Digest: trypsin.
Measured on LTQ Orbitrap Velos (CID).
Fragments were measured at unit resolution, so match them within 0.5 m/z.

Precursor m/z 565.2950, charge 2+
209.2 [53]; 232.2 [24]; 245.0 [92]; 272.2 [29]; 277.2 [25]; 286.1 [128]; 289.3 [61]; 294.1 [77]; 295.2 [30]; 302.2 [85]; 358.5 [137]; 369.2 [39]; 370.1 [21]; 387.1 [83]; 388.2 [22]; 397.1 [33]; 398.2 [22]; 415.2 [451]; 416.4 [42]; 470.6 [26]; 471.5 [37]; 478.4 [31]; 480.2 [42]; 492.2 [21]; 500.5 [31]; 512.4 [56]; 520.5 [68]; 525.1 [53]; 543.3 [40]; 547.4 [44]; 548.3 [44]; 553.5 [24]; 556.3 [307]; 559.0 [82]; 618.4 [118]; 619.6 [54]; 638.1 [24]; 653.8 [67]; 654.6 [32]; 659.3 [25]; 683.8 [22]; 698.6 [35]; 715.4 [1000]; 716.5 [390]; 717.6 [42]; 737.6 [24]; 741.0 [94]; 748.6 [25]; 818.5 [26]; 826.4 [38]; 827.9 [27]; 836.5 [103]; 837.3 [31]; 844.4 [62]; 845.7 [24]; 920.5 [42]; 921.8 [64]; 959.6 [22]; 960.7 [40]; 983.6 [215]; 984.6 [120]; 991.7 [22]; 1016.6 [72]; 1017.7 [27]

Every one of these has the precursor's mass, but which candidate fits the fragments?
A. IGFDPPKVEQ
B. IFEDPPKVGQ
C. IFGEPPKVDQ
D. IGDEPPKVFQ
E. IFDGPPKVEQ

Best fit: D
Matched b and y ions: 5 for A, 4 for B, 5 for C, 16 for D and 3 for E.

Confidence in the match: high
Annotated peaks: {"277.2": "y2-NH3", "286.1": "b3", "294.1": "y2", "358.5": "y6 2+", "387.1": "a4", "397.1": "b4-H2O", "415.2": "b4", "416.4": "b4 13C", "512.4": "b5", "556.3": "p-H2O 2+", "618.4": "y5", "619.6": "y5 13C", "715.4": "y6", "716.5": "y6 13C", "737.6": "b7", "818.5": "b8-H2O", "826.4": "y7-H2O", "836.5": "b8", "837.3": "b8 13C", "844.4": "y7", "959.6": "y8", "983.6": "b9", "984.6": "b9 13C", "1016.6": "y9", "1017.7": "y9 13C"}